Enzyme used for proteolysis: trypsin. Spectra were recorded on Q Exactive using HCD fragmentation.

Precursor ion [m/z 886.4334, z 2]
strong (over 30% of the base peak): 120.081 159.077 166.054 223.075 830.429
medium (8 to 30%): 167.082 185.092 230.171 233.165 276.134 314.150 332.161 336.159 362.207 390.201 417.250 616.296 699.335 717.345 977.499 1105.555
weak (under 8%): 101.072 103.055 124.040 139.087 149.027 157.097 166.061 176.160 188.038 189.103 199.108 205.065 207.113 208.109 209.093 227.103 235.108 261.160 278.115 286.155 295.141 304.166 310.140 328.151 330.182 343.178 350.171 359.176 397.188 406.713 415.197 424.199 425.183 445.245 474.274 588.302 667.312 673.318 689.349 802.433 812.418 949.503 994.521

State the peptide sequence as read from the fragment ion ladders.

Precursor neutral mass is 1770.852 Da (m/z 886.4334, charge state 2+).

The y ions, taken from the C-terminus, build up from water plus a proton (19.018):
y1 166.054: +147.036 = M(+15.99)
y2 223.075: +57.021 = G
y3 336.159: +113.084 = L/I
y(n) 667.312: +331.153 = a gap, not read here
Gap between the last y ion and the whole peptide (MH+): 1104.55 = a gap, not read here

b ladder, starting at 1.007 for a proton, read from the N-terminus:
b1 390.201: +389.194 = C(+57.02) with the terminal +229.16
b3 616.296: +226.095 = a gap that could be E + P
b4 717.345: +101.049 = T
b5 830.429: +113.084 = L/I
b6 977.499: +147.070 = F
b7 1105.555: +128.056 = Q

These steps get as far as [TMT6plex]-C[Carbamidomethyl][gap 226.095]TLFQ[gap 331.153]LGM[Oxidation], leaving the gaps open. Read L as L or I.

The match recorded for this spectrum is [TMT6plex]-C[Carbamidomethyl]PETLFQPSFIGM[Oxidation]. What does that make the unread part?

- PE: calculated 226.095, observed 226.095
- PSF: calculated 331.153, observed 331.153
Peptide mass: 1770.852 Da (calculated).

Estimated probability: 99%
Ions assigned: 101.07 -> Q immonium | 120.08 -> F immonium | 157.10 -> internal PS-CO | 159.08 -> y2-CH4SO+ | 166.05 -> y1+ | 167.08 -> internal PS-H2O | 185.09 -> internal PS | 199.11 -> internal PE-CO | 205.07 -> y2-H2O+ | 207.11 -> internal SF-CO | 209.09 -> internal PE-H2O | 223.08 -> y2+ | 227.10 -> internal PE | 230.17 -> intact tag | 233.17 -> internal LF-CO | 235.11 -> internal SF | 261.16 -> internal LF | 276.13 -> internal FQ | 310.14 -> internal PET-H2O | 314.15 -> internal PSF-H2O | 328.15 -> internal PET | 332.16 -> internal PSF | 336.16 -> y3+ | 362.21 -> a1+ | 390.20 -> b1+ | 445.25 -> internal PSFI | 588.30 -> a3+ | 616.30 -> b3+ | 667.31 -> y6+ | 689.35 -> a4+ | 699.34 -> b4-H2O+ | 717.35 -> b4+ | 802.43 -> a5+ | 812.42 -> b5-H2O+ | 830.43 -> b5+ | 949.50 -> a6+ | 977.50 -> b6+ | 1105.56 -> b7+